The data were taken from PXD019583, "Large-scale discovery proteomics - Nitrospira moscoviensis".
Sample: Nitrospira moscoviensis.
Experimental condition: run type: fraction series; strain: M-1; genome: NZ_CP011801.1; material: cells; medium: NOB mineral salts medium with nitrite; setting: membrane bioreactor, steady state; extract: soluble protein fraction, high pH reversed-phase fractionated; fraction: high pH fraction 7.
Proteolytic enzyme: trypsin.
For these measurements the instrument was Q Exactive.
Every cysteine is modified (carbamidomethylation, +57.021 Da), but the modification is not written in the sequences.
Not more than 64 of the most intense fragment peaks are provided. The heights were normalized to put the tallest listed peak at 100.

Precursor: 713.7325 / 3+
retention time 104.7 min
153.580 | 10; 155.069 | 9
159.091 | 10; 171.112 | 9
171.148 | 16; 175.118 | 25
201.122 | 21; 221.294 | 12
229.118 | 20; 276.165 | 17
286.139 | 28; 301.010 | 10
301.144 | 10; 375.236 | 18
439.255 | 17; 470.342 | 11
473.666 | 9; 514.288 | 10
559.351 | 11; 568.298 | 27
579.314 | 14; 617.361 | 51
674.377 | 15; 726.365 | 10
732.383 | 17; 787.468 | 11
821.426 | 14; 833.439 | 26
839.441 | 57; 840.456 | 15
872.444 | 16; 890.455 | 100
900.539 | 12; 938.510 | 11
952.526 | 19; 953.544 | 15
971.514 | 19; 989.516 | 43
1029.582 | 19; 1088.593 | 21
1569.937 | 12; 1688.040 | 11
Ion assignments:
  890.455 y8
  839.441 b8
  617.361 y5
  989.516 y9
  568.298 internal-PEVLE
  833.439 y7
  175.118 y1
  201.122 internal-VT
  1088.593 y10
  229.118 internal-EV
  952.526 b9
  971.514 y9-18
  375.236 y3
  732.383 y6
  276.165 y2
  439.255 b4
  872.444 y8-18
  821.426 b8-18
Best hit: IPEVLESALVVVGTDLEVTR
Estimated confidence: 0.99
Calculated monoisotopic mass: 2138.1835 Da | Cleavages seen: 12 of 19 | Organism: Nitrospira moscoviensis | Measured neutral mass: 2138.176 Da | Residues whose order the peaks leave open: I1-V4, L5-A8, L16-E17